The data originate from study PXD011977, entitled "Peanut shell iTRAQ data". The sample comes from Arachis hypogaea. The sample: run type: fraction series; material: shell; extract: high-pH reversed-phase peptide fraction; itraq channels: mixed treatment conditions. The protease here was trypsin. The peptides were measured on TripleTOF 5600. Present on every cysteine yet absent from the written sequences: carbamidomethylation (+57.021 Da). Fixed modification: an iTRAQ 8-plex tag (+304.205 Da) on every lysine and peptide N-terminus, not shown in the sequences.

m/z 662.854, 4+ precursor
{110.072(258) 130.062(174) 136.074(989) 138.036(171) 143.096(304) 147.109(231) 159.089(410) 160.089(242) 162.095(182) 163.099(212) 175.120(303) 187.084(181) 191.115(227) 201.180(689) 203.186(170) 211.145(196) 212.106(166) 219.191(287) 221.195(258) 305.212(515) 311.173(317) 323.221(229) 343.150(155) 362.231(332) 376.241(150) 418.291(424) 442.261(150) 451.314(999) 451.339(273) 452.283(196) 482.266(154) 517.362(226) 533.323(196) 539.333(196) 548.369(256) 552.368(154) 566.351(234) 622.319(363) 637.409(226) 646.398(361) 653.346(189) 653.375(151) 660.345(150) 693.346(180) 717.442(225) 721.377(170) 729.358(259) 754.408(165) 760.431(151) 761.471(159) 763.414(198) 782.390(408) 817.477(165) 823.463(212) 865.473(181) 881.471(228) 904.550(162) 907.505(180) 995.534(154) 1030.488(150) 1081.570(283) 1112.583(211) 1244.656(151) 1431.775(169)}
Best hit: GYQEVISPNVFNMDLWK
Confidence in the match: fairly confident, 90%
Elemental formula: C108[13C]14H186N28[15N]2O33S | Monoisotopic mass: 2647.3930 Da | Intensity explained: 25% | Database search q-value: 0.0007 | Protein: threonine--tRNA ligase (Ahy_A05g025339, A0A445D857) | Residues: 367-383 | Species: Arachis hypogaea | Order not fixed by the main ion series: Y2-Q3, V5-S7, P8-W16
Annotated peaks:
ion	m/z
y1	451.314
b1	362.231
b3	653.346
b4	782.390
b7	1081.570
immonium Y	136.074
immonium W	159.089
whole tag	305.212